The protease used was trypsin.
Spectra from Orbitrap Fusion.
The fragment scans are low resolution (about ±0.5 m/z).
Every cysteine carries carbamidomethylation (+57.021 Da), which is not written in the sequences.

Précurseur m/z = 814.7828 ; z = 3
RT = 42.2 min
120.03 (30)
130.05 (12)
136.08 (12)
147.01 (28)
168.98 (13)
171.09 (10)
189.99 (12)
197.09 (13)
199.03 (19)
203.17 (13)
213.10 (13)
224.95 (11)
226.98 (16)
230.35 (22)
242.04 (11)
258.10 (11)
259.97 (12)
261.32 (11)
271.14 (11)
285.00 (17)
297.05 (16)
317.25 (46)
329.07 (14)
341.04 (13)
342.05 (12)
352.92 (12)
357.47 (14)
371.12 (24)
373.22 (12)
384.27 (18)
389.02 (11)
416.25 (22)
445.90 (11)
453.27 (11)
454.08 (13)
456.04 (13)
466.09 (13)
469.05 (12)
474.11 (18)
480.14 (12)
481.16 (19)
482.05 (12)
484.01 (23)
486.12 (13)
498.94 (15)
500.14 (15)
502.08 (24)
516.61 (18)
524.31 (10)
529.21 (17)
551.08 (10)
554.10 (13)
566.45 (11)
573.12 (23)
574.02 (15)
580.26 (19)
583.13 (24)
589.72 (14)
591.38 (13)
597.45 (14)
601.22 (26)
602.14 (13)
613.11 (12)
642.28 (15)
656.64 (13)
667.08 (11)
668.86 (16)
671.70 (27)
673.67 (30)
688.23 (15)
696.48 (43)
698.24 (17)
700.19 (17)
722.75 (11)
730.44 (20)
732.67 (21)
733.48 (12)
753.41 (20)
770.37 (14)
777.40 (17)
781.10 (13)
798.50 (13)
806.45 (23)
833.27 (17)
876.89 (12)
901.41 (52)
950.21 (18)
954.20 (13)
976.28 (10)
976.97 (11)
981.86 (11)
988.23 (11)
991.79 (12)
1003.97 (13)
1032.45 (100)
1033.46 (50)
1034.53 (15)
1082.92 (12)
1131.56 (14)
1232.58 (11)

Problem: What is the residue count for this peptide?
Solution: It contains 23 residues.

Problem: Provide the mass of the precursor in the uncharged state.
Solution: M = (m/z − 1.00728) × 3 = 2441.327 Da.

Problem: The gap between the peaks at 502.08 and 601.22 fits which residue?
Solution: They sit 99.14 apart, and that matches valine (V) (residue mass 99.07).

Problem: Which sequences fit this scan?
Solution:
* EDGSIVIVPATQTVMMQLLVGIK (near certain, 99%)

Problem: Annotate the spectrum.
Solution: y1 147.01 | b2-H2O 226.98 | y2 259.97 | y3 317.25 | b4 389.02 | y4 416.25 | b5 502.08 | y5 529.21 | b6 601.22 | b6 M+1 602.14 | y6 642.28 | y7 770.37 | y8 901.41 | y9 1032.45 | y9 M+1 1033.46 | y10 1131.56 | y11 1232.58

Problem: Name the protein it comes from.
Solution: Rabconnectin-3B, isoform A (Rbcn-3B, Q9W543, Drosophila melanogaster), residues 423 to 445.

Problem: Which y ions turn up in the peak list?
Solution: y1, y2, y3, y4, y5, y6, y7, y8, y9, y10 and y11.

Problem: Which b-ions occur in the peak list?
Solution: b4, b5 and b6.